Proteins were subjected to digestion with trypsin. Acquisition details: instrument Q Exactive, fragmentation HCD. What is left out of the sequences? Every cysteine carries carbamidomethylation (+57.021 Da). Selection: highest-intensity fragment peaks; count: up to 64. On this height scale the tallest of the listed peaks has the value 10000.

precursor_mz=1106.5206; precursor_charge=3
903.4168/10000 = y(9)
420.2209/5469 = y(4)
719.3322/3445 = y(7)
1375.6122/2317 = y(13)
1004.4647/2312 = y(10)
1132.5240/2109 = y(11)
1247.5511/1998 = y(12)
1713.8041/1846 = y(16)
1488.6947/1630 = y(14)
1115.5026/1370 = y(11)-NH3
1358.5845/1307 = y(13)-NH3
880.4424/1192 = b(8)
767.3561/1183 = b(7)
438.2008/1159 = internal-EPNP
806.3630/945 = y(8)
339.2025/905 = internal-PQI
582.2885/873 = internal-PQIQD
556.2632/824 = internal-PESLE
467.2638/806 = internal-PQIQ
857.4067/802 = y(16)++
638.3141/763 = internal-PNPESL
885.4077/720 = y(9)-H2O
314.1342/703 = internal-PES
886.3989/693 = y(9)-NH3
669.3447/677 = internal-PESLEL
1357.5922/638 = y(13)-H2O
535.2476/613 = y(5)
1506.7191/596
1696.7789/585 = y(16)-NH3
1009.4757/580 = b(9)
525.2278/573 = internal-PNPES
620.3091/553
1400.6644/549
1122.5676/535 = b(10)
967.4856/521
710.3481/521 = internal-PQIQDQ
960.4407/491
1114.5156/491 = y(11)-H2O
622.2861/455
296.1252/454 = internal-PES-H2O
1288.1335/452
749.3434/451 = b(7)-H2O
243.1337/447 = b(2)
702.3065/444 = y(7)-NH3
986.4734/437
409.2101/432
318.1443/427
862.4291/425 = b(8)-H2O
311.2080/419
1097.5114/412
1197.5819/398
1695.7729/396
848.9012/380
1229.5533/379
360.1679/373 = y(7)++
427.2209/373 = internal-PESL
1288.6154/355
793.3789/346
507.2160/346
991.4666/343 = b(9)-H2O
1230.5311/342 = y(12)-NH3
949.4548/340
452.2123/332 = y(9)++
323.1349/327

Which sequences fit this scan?
* LEPNPESLELSFTM(ox)PQIQDQTPSPSDGSTR (prob. 98%)

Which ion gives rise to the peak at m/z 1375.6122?
The peak at m/z 1375.6122 is assigned to y(13), which represents the last 13 residues (QDQTPSPSDGSTR), charge 1+.

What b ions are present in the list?
b2, b7, b8, b9 and b10.